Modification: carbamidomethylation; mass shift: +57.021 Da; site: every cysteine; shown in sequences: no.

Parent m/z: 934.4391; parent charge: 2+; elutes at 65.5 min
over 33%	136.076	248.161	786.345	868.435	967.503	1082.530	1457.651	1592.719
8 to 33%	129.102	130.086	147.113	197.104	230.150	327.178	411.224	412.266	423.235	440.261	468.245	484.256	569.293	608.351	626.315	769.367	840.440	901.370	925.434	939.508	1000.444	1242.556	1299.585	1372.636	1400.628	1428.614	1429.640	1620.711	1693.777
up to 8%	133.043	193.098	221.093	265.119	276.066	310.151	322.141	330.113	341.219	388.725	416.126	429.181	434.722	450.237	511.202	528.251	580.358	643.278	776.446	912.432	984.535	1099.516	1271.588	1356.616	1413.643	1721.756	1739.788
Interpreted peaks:
129.10 → y1-H2O
130.09 → y1-NH3
133.04 → immonium C(cam)
136.08 → immonium Y
147.11 → y1
230.15 → y2-H2O
248.16 → y2
411.22 → y3
423.24 → b4-H2O
434.72 → b8^2+
450.24 → y4-H2O
468.25 → y4
484.26 → b9^2+
569.29 → y5
626.32 → y6
769.37 → b7
786.35 → y7
840.44 → a8
868.44 → b8
901.37 → y8
925.43 → precursor-H2O^2+
939.51 → a9
967.50 → b9
1000.44 → y9
1082.53 → b10
1099.52 → y10
1242.56 → b11
1271.59 → a12
1299.59 → b12
1372.64 → a13
1400.63 → b13
1457.65 → b14
1592.72 → a15
1620.71 → b15
1693.78 → a16
1721.76 → b16
First choice: (carb)-AGRLPACVVDCGTGYTK
Estimated confidence: confident, 99%
Formula: C77H126N24O26S2
Intensity explained: 78%
Backbone bonds with an ion: 10 of 16
Species: Homo sapiens
Order not shown by the fragments: A1-C7

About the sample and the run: The sample was sourced from Homo sapiens. For digestion, trypsin was used. Fragmentation technique: HCD.